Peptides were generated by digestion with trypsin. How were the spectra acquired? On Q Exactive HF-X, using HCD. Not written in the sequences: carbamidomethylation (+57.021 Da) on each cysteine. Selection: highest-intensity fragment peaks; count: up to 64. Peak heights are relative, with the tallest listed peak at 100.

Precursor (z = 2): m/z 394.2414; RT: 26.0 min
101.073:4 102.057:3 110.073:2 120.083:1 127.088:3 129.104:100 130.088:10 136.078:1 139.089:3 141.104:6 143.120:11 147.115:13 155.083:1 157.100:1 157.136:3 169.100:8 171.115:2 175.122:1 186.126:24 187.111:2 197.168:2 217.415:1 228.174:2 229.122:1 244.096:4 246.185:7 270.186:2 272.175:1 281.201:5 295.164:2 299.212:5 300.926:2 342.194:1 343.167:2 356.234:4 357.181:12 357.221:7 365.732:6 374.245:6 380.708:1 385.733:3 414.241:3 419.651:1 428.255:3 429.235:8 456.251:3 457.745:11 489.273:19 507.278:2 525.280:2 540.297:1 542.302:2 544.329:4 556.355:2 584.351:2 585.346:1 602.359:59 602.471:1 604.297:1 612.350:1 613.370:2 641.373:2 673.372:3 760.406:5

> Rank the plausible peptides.
  GKLN[Deamidated]QVK, probability 0.99

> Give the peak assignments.
129.10 (y1-H2O), 602.36 (y5), 186.13 (b2), 489.27 (y4), 147.12 (y1), 357.18 (internal LN[Deamidated]Q), 130.09 (y1-NH3), 169.10 (b2-NH3), 246.19 (y2), 357.22 (y3-NH3), 374.25 (y3), 365.73 (y6²⁺), 281.20 (b3-H2O), 299.21 (b3), 244.10 (internal N[Deamidated]Q), 356.23 (y3-H2O), 101.07 (imm Q), 456.25 (internal LN[Deamidated]QV), 385.73 (precursor-NH3²⁺), 414.24 (b4), 343.17 (internal N[Deamidated]QV), 542.30 (b5), 641.37 (b6), 525.28 (b5-NH3), 228.17 (y2-H2O), 229.12 (internal LN[Deamidated])